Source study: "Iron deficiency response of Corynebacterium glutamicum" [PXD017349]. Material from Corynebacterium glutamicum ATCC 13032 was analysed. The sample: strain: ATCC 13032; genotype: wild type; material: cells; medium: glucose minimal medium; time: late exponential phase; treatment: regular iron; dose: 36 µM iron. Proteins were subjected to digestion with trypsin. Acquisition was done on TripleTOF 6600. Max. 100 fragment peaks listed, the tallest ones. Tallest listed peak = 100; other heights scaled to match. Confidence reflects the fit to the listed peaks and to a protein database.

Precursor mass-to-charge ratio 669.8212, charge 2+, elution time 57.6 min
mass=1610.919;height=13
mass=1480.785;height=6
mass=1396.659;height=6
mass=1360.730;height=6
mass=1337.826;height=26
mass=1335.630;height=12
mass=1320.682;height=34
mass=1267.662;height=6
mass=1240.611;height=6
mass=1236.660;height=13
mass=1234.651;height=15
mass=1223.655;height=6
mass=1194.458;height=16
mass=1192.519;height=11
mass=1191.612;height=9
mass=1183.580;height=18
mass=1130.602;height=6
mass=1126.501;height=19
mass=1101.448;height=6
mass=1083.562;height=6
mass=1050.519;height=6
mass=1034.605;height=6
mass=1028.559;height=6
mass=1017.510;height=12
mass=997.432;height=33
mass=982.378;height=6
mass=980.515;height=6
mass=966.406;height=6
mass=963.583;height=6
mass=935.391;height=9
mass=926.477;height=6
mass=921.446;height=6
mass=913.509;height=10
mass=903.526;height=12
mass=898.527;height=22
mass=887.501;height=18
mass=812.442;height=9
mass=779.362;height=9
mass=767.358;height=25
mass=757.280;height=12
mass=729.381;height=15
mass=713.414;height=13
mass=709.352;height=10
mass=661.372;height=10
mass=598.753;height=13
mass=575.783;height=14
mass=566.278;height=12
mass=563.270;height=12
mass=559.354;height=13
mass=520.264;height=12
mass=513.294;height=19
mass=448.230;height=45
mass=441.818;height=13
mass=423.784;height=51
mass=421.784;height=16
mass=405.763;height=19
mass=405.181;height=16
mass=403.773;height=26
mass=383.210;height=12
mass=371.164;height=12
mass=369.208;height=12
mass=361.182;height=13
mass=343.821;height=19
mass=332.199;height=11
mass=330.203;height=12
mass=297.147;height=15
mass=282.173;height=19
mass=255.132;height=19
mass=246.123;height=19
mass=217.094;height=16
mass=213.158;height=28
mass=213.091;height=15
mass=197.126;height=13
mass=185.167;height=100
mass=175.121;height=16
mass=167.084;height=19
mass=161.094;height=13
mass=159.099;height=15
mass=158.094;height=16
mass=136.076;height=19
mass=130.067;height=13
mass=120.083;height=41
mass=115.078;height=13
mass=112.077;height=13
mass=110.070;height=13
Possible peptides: {"VIETEGFDSWR": "99%"}
PTMs: none; Molecular formula: C60H87N15O20; Monoisotopic mass: 1337.6252 Da; Precursor error: +2.0 ppm; Share of listed intensity explained: 25%; Bond coverage: 6 of 10; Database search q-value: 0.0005; Organism: Corynebacterium glutamicum; Neutral mass: 1337.628 Da
Peak labels: 120.083 is immonium F | 158.094 is y1-NH3 | 175.121 is y1 | 185.167 is a2 | 213.158 is b2 | 448.230 is y3 | 563.270 is y4 | 767.358 is y6 | 997.432 is y8 | 1126.501 is y9